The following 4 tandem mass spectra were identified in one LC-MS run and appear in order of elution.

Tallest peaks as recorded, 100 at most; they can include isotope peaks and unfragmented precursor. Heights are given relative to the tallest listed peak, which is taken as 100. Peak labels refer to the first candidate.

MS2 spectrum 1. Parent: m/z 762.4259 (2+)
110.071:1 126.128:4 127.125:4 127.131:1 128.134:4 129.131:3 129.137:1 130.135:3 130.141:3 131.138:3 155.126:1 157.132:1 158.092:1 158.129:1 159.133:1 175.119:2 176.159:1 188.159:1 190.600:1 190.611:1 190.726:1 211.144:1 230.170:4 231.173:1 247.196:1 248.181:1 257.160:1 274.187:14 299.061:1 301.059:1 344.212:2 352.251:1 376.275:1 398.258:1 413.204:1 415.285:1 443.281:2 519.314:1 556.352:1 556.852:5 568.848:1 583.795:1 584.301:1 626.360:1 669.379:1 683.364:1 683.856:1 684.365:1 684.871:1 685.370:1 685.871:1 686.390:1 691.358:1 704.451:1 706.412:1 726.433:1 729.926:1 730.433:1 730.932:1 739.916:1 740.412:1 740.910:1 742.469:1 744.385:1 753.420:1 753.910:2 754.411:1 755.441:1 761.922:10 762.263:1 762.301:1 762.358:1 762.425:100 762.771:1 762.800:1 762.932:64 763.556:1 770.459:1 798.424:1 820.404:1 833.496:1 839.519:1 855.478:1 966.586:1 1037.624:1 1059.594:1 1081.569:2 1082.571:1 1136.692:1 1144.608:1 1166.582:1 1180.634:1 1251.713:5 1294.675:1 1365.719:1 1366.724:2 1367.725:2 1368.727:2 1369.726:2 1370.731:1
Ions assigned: y_1+ +K[TMT6plex] 376.275, y_4+ +LTN 704.451, y_5+ +E[Cation:Na] 855.478, y_7+ +PE 1081.569, y_8+ +V 1180.634, b_1+ +[TMT6plex]-N 344.212, b_2+ +V 443.281, b_4+ +PE 669.379, b_5+ +E[Cation:Na] 820.404, a_2+ 415.285, parent-H2O++ 753.420, parent-NH3++ 753.910, parent++ 762.425, cleaved tag 230.170, tag reporter 126.128, tag reporter 127.125, tag reporter 127.131, tag reporter 128.134, tag reporter 129.131, tag reporter 129.137, tag reporter 130.135, tag reporter 130.141, tag reporter 131.138, cleaved tag 13C 231.173, parent-NH3++ 13C 754.411, parent++ 13C 762.932, y_7+ 13C 1082.571
Candidate sequences:
- [TMT6plex]-NVPEELTNK[TMT6plex] with a sodium ion in place of a proton (+21.982 Da); the site is not settled (prob. 90%)
Observed mass: 1522.837 Da

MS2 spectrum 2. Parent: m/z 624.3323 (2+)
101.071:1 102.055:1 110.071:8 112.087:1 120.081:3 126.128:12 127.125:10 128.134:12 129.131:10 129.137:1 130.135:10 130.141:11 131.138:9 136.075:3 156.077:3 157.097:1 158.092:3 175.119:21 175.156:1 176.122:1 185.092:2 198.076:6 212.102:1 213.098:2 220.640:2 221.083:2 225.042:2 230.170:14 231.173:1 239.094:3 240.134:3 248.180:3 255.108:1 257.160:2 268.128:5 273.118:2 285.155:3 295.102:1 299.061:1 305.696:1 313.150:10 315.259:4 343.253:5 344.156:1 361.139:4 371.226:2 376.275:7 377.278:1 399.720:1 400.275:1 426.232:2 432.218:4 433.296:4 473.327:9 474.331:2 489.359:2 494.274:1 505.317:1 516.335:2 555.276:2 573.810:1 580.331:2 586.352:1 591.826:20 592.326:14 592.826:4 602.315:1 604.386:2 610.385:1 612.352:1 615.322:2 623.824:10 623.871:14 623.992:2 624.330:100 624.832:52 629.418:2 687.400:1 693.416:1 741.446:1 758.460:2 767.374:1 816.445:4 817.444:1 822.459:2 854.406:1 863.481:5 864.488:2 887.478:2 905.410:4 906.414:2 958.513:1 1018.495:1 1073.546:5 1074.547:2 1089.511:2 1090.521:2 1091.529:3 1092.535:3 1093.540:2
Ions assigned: y_1+ +R 175.119, y_4+ +AAD 432.218, y_8+ 905.410, b_1+ +[TMT6plex]-I 343.253, b_2+ +G 400.275, b_3+ +W 586.352, b_4+ +T 687.400, b_5+ +E 816.445, b_6+ +A 887.478, b_7+ +A 958.513, b_8+ +D 1073.546, y_1-NH3+ 158.092, y_2-NH3+ 273.118, y_3-NH3+ 344.156, a_1+ 315.259, parent-H2O++ 615.322, parent++ 624.330, imm. E 102.055, imm. R-NH3 112.087, cleaved tag 230.170, tag reporter 126.128, tag reporter 127.125, tag reporter 128.134, tag reporter 129.131, tag reporter 129.137, tag reporter 130.135, tag reporter 130.141, tag reporter 131.138, y_1+ 13C 176.122, cleaved tag 13C 231.173, parent++ 13C 624.832, b_5+ 13C 817.444, y_8+ 13C 906.414, b_8+ 13C 1074.547
Candidate sequences:
- [TMT6plex]-IGWTEAADR (prob. 99%)
Calculated mass: 1246.6509 Da
Observed mass: 1246.650 Da
Cleavage: one end was not made by the enzyme
Residues the ladder does not order: none

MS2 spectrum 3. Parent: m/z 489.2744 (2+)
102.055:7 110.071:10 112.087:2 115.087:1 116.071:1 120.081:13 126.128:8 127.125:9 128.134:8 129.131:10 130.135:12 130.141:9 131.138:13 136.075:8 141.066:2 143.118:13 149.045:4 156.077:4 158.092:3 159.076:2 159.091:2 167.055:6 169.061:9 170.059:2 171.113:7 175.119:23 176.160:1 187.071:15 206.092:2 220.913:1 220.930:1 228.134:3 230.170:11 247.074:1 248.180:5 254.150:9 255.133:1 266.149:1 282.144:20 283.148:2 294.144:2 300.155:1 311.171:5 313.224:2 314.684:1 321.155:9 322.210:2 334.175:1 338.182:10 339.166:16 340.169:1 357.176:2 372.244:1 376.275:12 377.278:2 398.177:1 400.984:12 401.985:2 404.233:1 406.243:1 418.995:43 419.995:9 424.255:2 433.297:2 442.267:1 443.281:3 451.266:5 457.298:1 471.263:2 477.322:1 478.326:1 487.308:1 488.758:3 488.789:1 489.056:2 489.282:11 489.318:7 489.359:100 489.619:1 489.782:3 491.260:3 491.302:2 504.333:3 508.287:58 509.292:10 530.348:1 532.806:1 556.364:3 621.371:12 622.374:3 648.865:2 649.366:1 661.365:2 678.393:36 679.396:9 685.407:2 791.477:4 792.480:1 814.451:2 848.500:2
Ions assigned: y_1+ +R 175.119, y_2+ +Y 338.182, y_3+ +L 451.266, y_4+ +G 508.287, y_5+ +L 621.371, y_6+ +G 678.393, y_7+ +L 791.477, y_8+ +G 848.500, b_2+ +EG 187.071, b_3+ +L 300.155, b_4+ +G 357.176, y_1-NH3+ 158.092, y_2-NH3+ 321.155, y_4-NH3+ 491.260, y_6-NH3+ 661.365, b_2-H2O+ 169.061, b_3-H2O+ 282.144, b_4-H2O+ 339.166, a_1+ 102.055, a_2+ 159.076, internal GL-CO 143.118, internal GL 171.113, internal GLG 228.134, internal GLY 334.175, imm. R-NH3 112.087, imm. Y 136.075, tag reporter 126.128, tag reporter 127.125, tag reporter 128.134, tag reporter 129.131, tag reporter 130.135, tag reporter 130.141, tag reporter 131.138, b_3-H2O+ 13C 283.148, b_4-H2O+ 13C 340.169, y_4+ 13C 509.292, y_5+ 13C 622.374, y_6+ 13C 679.396, y_7+ 13C 792.480
Candidate sequences:
- EGLGLGLYR (prob. 99%)
Calculated mass: 976.5342 Da
Observed mass: 976.534 Da
Residues the ladder does not order: none

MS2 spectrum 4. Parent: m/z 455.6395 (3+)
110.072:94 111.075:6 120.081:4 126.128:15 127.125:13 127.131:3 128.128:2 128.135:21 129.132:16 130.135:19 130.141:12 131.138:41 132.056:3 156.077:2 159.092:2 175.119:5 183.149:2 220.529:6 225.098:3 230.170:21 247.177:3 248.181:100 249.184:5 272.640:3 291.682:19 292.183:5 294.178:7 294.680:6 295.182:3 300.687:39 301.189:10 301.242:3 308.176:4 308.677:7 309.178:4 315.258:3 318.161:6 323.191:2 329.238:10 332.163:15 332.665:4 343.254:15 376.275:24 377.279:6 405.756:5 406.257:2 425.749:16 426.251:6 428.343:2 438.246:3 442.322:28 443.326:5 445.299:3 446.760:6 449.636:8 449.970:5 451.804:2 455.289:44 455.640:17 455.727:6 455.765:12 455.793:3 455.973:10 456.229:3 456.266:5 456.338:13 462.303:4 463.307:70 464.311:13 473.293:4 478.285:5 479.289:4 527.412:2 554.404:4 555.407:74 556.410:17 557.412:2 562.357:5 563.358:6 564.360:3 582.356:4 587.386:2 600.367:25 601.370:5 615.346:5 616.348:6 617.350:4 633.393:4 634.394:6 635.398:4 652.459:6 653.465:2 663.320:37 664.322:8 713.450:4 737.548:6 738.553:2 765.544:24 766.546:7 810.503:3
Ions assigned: y_1+ +K[TMT6plex] 376.275, y_2+ +S 463.307, y_3+ +H 600.367, y_3++ 300.687, y_4+ +L 713.450, y_5+ +P 810.503, y_5++ 405.756, b_1+ +[TMT6plex]-V 329.238, b_2+ +L 442.322, b_3+ +L 555.407, b_4+ +P 652.459, b_5+ +L 765.544, b_6++ +H 451.804, y_2-H2O+ 445.299, y_3-H2O+ 582.356, y_3-H2O++ 291.682, a_1+ 301.242, a_3+ 527.412, a_5+ 737.548, parent-H2O+++ 449.636, parent+++ 455.640, internal HS 225.098, imm. H 110.072, cleaved tag 230.170, tag reporter 126.128, tag reporter 127.125, tag reporter 127.131, tag reporter 128.128, tag reporter 128.135, tag reporter 129.132, tag reporter 130.135, tag reporter 130.141, tag reporter 131.138, imm. H 13C 111.075, y_3-H2O++ 13C 292.183, y_3++ 13C 301.189, y_1+ 13C 377.279, y_5++ 13C 406.257, b_2+ 13C 443.326, parent-H2O+++ 13C 449.970, y_2+ 13C 464.311, b_3+ 13C 556.410, b_3+ 13C2 557.412, y_3+ 13C 601.370, b_4+ 13C 653.465, a_5+ 13C 738.553, b_5+ 13C 766.546
Candidate sequences:
- [TMT6plex]-VLLPLHSK[TMT6plex] (prob. 99%)
Calculated mass: 1363.8957 Da
Observed mass: 1363.897 Da
Cleavage: one end was not made by the enzyme
Residues the ladder does not order: none

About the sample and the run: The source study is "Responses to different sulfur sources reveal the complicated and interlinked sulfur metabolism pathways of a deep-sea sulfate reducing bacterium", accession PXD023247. Derived from Oceanidesulfovibrio marinus. Conditions of this sample: run type: fraction series; strain: CS1; material: cells. The protease used was trypsin. Recorded with HCD fragmentation (instrument: Q Exactive Plus).